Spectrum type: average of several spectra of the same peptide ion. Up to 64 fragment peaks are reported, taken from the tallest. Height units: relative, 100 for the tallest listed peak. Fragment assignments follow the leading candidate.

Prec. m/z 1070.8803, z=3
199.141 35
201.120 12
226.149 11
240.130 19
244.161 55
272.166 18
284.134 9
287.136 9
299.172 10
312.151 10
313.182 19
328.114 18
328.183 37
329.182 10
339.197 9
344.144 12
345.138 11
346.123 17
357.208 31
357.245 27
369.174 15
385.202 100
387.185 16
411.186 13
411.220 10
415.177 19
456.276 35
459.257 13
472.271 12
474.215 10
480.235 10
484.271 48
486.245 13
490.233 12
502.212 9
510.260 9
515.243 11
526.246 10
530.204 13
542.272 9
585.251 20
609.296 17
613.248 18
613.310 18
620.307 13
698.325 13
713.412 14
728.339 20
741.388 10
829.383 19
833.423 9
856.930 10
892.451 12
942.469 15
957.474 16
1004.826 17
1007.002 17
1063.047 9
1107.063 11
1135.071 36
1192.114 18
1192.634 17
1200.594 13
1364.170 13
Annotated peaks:
b2	199.141
SI internal	201.120
y2-H2O	226.149
y2	244.161
EDT-H2O internal	328.114
b3	328.183
b3 isotope	329.182
VED internal	344.144
EDT internal	346.123
y6^2+	357.208
y3	357.245
b4	385.202
DTLG internal	387.185
EGVE internal	415.177
a5	456.276
y4	472.271
b5	484.271
b6	613.310
y6	713.412
b7	728.339
b8	829.383
y15^2+	856.930
y16^2+	892.451
b9	942.469
y8	957.474
y28^3+	1004.826
y19^2+	1063.047
y21^2+	1135.071
y10	1200.594
y25^2+	1364.170
Peptide: VVEGVEDTLGSIVEAIDQGVKDEDQLDLPK
How sure: firm
Formula: C138H228N34O53
Explained intensity: 62%
Cleavages seen: 17 of 29

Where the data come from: The origin of the sample is Zea mays. Acquired with CID fragmentation.